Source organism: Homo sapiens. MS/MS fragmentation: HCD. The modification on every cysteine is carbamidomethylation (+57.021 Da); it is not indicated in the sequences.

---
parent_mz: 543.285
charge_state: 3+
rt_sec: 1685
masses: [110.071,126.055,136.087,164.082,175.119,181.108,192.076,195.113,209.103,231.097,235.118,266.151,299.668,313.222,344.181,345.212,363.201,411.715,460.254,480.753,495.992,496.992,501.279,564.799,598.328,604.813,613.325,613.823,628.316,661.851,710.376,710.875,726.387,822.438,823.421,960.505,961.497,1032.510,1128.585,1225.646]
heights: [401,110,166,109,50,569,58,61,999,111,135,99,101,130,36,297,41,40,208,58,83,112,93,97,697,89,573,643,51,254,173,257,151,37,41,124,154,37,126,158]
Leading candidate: HAPPPPAPHQPPAASR - 99%
Mods: none; Molecular formula: C73H110N24O19; Intensity explained: 80%; Bond coverage: 9 of 15; Residues the ladder does not order: H1-A2, P6-A7, P8-H9, P12-S15
Annotated peaks:
- 175.119: y1
- 501.279: y5
- 598.328: y6
- 299.668: y6++
- 726.387: y7
- 960.505: y9
- 480.753: y9++
- 1128.585: y11
- 564.799: y11++
- 1225.646: y12
- 613.325: y12++
- 661.851: y13++
- 710.376: y14++
- 209.103: b2
- 604.813: y12-NH3++
- 181.108: a2
- 195.113: internal-PP
- 235.118: internal-PH
- 266.151: internal-APP
- 363.201: internal-APPP
- 460.254: internal-PPPPA
- 628.316: internal-PPAPHQ
- 110.071: imm H
- 613.823: y12++ M+1
- 710.875: y14++ M+1